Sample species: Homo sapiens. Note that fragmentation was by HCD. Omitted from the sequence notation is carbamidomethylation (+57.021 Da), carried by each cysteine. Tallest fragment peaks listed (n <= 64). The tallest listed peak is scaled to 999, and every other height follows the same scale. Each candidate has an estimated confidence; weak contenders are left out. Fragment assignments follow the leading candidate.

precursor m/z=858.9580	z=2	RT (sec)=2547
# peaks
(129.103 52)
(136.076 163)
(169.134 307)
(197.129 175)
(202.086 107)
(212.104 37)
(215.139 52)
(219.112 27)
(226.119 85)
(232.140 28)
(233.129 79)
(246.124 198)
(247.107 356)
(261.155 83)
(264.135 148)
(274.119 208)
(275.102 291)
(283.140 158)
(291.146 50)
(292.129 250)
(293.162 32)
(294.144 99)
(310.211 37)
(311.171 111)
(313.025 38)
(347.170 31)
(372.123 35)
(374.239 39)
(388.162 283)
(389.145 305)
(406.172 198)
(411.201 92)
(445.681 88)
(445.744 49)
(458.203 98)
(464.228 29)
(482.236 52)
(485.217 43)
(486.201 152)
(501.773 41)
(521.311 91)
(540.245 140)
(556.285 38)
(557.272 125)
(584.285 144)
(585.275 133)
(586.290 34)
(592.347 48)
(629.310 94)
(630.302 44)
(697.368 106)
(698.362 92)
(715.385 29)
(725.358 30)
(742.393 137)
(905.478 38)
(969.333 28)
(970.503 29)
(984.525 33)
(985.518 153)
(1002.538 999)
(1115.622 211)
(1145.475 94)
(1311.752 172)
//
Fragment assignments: y1-H2O (129.103) | Y immonium (136.076) | int. PV-CO (169.134) | int. PV (197.129) | int. NP (212.104) | int. AF (219.112) | y2 (261.155) | a2 (264.135) | b2-H2O (274.119) | b2-NH3 (275.102) | int. PGQ (283.140) | b2 (292.129) | int. PVL (310.211) | int. NPV (311.171) | int. QAF (347.170) | y3 (374.239) | b3-H2O (388.162) | b3-NH3 (389.145) | b3 (406.172) | int. PGQQ (411.201) | int. PGQQA (482.236) | b4-H2O (485.217) | b4-NH3 (486.201) | y9 2+ (501.773) | y4 (521.311) | b5-H2O (584.285) | b5-NH3 (585.275) | y5 (592.347) | int. PGQQAF (629.310) | b6-H2O (697.368) | b6-NH3 (698.362) | b6 (715.385) | y8 (905.478) | y9-NH3 (985.518) | y9 (1002.538) | y10 (1115.622) | y12 (1311.752)
Interpretation: QYNPVLPGQQAFLNK (0.99)
Protein: Aryl hydrocarbon receptor (AHR, P35869) | Protein's organism: Homo sapiens | Precursor neutral mass: 1715.901 Da